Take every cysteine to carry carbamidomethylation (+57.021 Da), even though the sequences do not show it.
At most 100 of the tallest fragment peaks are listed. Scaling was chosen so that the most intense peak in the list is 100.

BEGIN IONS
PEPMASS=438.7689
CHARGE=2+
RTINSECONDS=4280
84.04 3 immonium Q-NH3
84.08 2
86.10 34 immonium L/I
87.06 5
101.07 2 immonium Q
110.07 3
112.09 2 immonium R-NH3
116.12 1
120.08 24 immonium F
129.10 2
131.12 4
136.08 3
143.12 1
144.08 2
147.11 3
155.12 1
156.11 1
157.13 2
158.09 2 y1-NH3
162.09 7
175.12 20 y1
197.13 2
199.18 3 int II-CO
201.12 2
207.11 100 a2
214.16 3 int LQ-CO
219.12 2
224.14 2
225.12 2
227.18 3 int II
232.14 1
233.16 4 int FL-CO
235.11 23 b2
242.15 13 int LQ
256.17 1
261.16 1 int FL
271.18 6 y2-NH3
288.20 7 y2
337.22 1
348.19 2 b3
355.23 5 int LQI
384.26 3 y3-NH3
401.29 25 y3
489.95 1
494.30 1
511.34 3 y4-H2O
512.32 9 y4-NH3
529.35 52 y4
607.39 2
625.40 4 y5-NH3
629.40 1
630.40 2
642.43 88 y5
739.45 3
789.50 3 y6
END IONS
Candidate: SFLQIIR
Confidence: 0.99
Mods: none
Molecular formula: C41H69N11O10
Theoretical neutral mass: 875.5229 Da
Mass error: +0.4 ppm
Intensity explained: 88%
Bonds covered: 6 of 6
Protein's organism: Toxoplasma gondii
Order taken from the database: none

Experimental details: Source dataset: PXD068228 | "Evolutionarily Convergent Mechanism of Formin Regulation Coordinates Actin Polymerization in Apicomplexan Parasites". The sample under study is from Toxoplasma gondii ME49. Experimental condition: strain: ME49; extract: in-gel tryptic digest. Protease: trypsin. Data acquired on Orbitrap Eclipse.